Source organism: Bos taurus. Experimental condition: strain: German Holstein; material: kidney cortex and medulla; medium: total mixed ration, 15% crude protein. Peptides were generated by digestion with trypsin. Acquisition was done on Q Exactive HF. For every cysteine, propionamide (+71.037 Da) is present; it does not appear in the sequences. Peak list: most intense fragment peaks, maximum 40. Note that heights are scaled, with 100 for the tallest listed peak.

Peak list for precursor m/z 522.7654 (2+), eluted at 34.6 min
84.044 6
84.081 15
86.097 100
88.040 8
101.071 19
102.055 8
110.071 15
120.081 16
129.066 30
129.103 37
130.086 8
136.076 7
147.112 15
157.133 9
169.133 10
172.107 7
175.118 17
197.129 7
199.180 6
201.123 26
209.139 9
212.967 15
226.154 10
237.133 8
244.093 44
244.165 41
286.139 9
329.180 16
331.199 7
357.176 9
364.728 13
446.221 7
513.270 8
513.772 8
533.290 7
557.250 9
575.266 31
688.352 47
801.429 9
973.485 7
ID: AGDLLEDSPK
Match probability: 0.99
Modifications: none
Formula: C44H73N11O18
Monoisotopic mass: 1043.5135 Da
Precursor mass error: +2.6 ppm
Intensity explained: 73%
Bonds covered: 9 of 9
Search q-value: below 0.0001
Precursor neutral mass: 1043.516 Da
Assignments: 84.044 (imm E-H2O), 84.081 (imm K-NH3), 86.097 (imm L/I), 88.040 (imm D), 101.071 (a2), 102.055 (imm E), 129.066 (b2), 129.103 (y1-H2O), 130.086 (y1-NH3), 147.112 (y1), 226.154 (y2-H2O), 244.093 (b3), 244.165 (y2), 286.139 (internal-GDL), 329.180 (a4), 331.199 (y3), 357.176 (b4), 446.221 (y4), 557.250 (y5-H2O), 575.266 (y5), 688.352 (y6), 801.429 (y7), 973.485 (y9)